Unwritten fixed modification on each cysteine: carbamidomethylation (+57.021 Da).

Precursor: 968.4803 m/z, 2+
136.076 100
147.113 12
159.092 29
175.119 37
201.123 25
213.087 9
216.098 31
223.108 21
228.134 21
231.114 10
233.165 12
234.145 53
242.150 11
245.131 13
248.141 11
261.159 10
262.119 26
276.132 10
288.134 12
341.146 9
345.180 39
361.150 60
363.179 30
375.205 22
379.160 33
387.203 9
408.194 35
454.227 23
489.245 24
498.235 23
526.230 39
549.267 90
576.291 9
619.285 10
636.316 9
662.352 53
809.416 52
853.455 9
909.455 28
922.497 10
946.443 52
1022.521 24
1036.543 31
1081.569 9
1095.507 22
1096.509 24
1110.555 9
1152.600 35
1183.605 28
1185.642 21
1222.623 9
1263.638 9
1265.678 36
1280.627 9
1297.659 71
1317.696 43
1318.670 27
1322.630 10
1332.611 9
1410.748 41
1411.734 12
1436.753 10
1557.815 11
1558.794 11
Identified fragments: 136.076 imm. Y; 147.113 y1; 159.092 imm. W; 216.098 internal SQ; 223.108 a2; 228.134 internal IN; 233.165 internal FI-CO; 234.145 y2; 248.141 internal QF-CO; 261.159 internal FI; 262.119 internal NF; 276.132 internal QF; 345.180 y3-H2O; 361.150 b3-H2O; 375.205 internal FIN; 379.160 b3; 489.245 internal INFN; 498.235 a4; 526.230 b4; 549.267 y4; 662.352 y5; 809.416 y6; 922.497 y7; 1036.543 y8; 1183.605 y9; 1280.627 y10-NH3; 1297.659 y10; 1410.748 y11; 1557.815 y12
Likeliest peptide: YSQFINFNIFLWESK
Confidence in the match: 90%
Mods: none
Molecular formula: C95H130N20O24
Mass error: -5.5 ppm
Bond coverage: 11 of 14
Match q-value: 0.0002
Protein: Histidine kinase/HSP90-like ATPase domain-containing protein (DPMN_005153, A0A9D4MS56)
Species: Dreissena polymorpha
Order not shown by the fragments: Y1-Q3, W12-E13

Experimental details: Organism(s): Dreissena polymorpha. Proteins were proteolysed with trypsin. Acquisition instrument: Q Exactive.